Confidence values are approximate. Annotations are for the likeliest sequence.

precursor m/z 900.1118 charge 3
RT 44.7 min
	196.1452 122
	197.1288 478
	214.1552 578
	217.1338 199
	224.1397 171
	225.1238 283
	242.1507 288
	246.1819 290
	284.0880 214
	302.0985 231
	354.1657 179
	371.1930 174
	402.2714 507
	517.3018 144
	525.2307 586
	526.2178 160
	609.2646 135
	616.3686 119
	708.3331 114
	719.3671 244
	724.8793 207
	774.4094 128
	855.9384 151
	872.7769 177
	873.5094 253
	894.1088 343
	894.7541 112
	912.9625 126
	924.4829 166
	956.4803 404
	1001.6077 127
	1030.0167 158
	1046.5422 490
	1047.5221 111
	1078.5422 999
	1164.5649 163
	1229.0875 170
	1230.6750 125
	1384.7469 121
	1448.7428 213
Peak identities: 246.18 (y2 +VK), 402.27 (y4 +GV), 517.30 (y5 +D), 616.37 (y6 +V), 873.51 (y9 +GSI), 1001.61 (y10 +K), 1230.68 (y12 +ND), 1448.74 (y14 +AM(+15.99)), 724.88 (y14²⁺), 774.41 (y15²⁺ +V), 855.94 (y16²⁺ +Y), 912.96 (y17²⁺ +N), 956.48 (y18²⁺ +S), 1030.02 (y19²⁺ +F), 1078.54 (y20²⁺ +P), 1164.56 (y22²⁺ +GD), 1229.09 (y23²⁺ +E), 242.15 (b2 +QL), 371.19 (b3 +E), 1384.75 (y14-CH4SO), 924.48 (y18-CH4SO²⁺), 1046.54 (y20-CH4SO²⁺), 224.14 (b2-H2O), 225.12 (b2-NH3), 354.17 (b3-NH3), 525.23 (b5-H2O), 526.22 (b5-NH3), 214.16 (a2), 894.11 (precursor-H2O³⁺), 284.09 (int EGD-H2O), 302.10 (int EGD), 609.26 (int PFSNY), 708.33 (int PFSNYV)
Proposed peptide: QLEGDPFSNYVAM(+15.99)NDKGSIVDGVVK, probability 99%
PTMs: oxidation on M13 | Calculated monoisotopic mass: 2697.2956 Da | Matched intensity: 86% | Cleavages seen: 16 of 24 | Order not fixed by the main ion series: Q1-L2, G4-D5, A12-M13, N14-D15, G17-I19, G22-V23, V24-K25

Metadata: Sample species: Burkholderia sp. H5.7(2011). Recorded for this sample: strain: SRS-46; genome: SAMN08567954; material: cells; treatment: untreated (no uranium); dose: 0 µM uranium; time: 1 day; medium: 4 M medium with 0.04% yeast extract. The peptides result from digestion with trypsin. The mass spectrometer used for acquisition was Q Exactive.